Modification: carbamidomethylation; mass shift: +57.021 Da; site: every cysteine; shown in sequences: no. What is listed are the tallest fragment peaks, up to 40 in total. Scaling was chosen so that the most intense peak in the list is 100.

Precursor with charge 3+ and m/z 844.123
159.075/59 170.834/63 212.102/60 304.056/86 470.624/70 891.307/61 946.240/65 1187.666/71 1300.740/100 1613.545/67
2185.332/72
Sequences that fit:
- SAVQNAASIAGM[+15.9949]ILTTNTLVADKPK	0.60
Measured neutral mass: 2529.347 Da
Matched peaks:
m/z 1300.740: y12
m/z 1187.666: y11
m/z 159.075: b2

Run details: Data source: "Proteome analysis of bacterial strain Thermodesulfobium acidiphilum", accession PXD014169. The biological source of the sample is Thermodesulfobium acidiphilum. Sample conditions: run type: fraction series; strain: 3127-1; material: cells; extract: tryptic peptides, SCX fractionated. The digesting enzyme was trypsin. The measurements used Q Exactive as the mass spectrometer and HCD for fragmentation.